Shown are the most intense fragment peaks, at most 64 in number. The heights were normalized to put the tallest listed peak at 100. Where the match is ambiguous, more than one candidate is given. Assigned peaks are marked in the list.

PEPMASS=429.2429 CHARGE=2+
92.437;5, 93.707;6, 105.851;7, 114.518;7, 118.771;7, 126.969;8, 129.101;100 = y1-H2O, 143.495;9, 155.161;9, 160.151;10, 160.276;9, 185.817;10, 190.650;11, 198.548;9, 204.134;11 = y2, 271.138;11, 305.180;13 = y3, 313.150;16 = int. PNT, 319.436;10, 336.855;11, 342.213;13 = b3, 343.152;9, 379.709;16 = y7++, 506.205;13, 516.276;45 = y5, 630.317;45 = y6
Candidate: VKNPNTGK
Chance of being right: 99%
PTMs: none; Molecular formula: C36H64N12O12; Intensity explained: 62%; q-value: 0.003; Residues whose order the peaks leave open: P4-N5, G7-K8

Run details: The enzyme used for digestion was trypsin. Instrument = Orbitrap Fusion Lumos; fragmentation = HCD.